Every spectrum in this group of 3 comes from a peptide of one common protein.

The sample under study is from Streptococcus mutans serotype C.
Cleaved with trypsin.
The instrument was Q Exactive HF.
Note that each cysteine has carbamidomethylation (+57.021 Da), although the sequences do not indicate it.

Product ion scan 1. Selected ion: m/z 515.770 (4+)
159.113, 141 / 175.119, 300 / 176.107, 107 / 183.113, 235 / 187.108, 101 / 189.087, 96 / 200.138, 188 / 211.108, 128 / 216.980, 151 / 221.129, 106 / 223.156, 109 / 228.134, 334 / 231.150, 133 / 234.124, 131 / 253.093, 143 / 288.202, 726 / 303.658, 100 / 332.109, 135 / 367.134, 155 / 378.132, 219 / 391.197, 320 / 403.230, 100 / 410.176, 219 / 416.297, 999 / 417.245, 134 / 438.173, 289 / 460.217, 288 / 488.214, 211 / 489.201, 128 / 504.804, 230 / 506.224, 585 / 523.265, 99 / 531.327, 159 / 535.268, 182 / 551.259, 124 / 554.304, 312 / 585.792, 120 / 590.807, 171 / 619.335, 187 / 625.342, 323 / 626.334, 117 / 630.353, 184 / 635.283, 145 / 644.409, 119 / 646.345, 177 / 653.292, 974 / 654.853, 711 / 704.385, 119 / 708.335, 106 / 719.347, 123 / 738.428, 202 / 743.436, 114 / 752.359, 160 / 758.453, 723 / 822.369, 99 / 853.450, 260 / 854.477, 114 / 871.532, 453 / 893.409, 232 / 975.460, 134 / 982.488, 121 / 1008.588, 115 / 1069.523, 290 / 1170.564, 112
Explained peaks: 416.30 is y3 | 531.33 is y4 | 644.41 is y5 | 758.45 is y6 | 871.53 is y7 | 1008.59 is y8 | 504.80 is y8++ | 619.34 is y10++ | 654.85 is y11++ | 704.39 is y12++ | 391.20 is b3 | 506.22 is b4 | 653.29 is b5 | 752.36 is b6 | 200.14 is y3-NH3++ | 646.35 is y11-NH3++ | 488.21 is b4-H2O | 489.20 is b4-NH3 | 635.28 is b5-H2O | 460.22 is b8-H2O++ | 228.13 is int. IN | 253.09 is int. DH | 367.13 is int. NDH | 378.13 is int. FDD | 438.17 is int. ANDH
Peptide candidates:
#1 KFDDFVANDHINLDLRK 0.99

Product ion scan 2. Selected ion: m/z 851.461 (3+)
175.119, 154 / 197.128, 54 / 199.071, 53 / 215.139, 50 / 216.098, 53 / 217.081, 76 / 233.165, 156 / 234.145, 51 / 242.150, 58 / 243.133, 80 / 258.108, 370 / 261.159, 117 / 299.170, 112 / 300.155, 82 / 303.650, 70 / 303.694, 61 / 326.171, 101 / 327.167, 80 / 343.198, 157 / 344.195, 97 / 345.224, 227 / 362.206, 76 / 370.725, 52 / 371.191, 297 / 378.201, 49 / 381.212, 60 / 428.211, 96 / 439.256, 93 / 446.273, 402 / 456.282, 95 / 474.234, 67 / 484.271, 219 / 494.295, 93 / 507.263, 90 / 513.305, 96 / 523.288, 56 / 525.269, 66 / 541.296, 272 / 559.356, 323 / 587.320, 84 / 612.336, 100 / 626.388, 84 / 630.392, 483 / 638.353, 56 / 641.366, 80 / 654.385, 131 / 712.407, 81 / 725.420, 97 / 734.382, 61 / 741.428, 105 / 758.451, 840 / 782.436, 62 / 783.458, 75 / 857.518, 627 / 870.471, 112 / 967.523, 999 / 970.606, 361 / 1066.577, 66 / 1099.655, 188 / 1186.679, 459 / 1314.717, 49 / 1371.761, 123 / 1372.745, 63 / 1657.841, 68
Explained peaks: 175.12 is y1 | 345.22 is y3 | 446.27 is y4 | 559.36 is y5 | 630.39 is y6 | 758.45 is y7 | 857.52 is y8 | 970.61 is y9 | 1099.66 is y10 | 1186.68 is y11 | 1314.72 is y12 | 1371.76 is y13 | 1657.84 is y16 | 258.11 is b3 | 371.19 is b4 | 484.27 is b5 | 541.30 is b6 | 654.39 is b7 | 725.42 is b8 | 782.44 is b9 | 741.43 is y7-NH3 | 370.73 is y7-H2O++ | 523.29 is b6-H2O | 343.20 is a4 | 456.28 is a5 | 513.31 is a6 | 626.39 is a7 | 197.13 is int. IT-H2O | 199.07 is int. SE-H2O | 215.14 is int. IT | 216.10 is int. QS | 217.08 is int. SE | 242.15 is int. GIA | 243.13 is int. EI | 299.17 is int. VQA | 300.16 is int. GEI
Peptide candidates:
#1 AGEIIGIAGIDGNGQSELVQAITGLR 0.99
Probable second peptide in the scan: FLTYIFNSNTSEAVPSAAFLFSK (3+, m/z 852.10): 234.15 is y2 | 261.16 is b2 | 362.21 is b3 | 381.21 is y3 | 494.30 is y4 | 525.27 is b4 | 638.35 is b5 | 641.37 is y5 | 870.47 is y8 | 967.52 is y9

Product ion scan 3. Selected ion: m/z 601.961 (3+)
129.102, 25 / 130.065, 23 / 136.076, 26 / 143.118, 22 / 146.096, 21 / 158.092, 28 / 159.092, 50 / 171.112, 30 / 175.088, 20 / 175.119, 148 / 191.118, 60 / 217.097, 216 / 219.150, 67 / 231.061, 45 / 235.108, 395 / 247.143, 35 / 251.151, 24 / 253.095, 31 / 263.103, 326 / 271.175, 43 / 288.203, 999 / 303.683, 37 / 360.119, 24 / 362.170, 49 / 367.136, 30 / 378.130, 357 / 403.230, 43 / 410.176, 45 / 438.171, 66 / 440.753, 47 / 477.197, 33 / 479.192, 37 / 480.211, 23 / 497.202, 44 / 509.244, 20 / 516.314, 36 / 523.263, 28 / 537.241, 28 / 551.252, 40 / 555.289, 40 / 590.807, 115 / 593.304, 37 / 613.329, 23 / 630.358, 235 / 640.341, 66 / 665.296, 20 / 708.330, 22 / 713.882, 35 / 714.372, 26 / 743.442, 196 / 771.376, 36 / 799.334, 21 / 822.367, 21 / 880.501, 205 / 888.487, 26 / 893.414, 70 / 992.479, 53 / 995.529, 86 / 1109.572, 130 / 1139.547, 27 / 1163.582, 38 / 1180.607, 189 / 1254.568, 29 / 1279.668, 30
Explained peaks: 175.12 is y1 | 288.20 is y2 | 403.23 is y3 | 516.31 is y4 | 630.36 is y5 | 743.44 is y6 | 880.50 is y7 | 440.75 is y7++ | 995.53 is y8 | 1109.57 is y9 | 555.29 is y9++ | 1180.61 is y10 | 590.81 is y10++ | 1279.67 is y11 | 640.34 is y11++ | 713.88 is y12++ | 263.10 is b2 | 378.13 is b3 | 158.09 is y1-NH3 | 271.18 is y2-NH3 | 613.33 is y5-NH3 | 1163.58 is y10-NH3 | 360.12 is b3-H2O | 235.11 is a2 | 143.12 is int. VA-CO | 171.11 is int. VA | 219.15 is int. FV-CO | 231.06 is int. DD | 247.14 is int. FV | 251.15 is int. HI | 253.10 is int. DH | 362.17 is int. DFV | 367.14 is int. NDH | 438.17 is int. ANDH | 477.20 is int. DDFV
Peptide candidates:
#1 FDDFVANDHINLDLR 0.99

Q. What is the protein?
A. ABC transporter ATP-binding protein (IGS65_002670, A0AAX1K4I4).

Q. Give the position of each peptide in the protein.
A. KFDDFVANDHINLDLRK (14-30), FDDFVANDHINLDLR (15-29), AGEIIGIAGIDGNGQSELVQAITGLR (283-308).

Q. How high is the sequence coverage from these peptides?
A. They cover 43 of 510 residues (8%).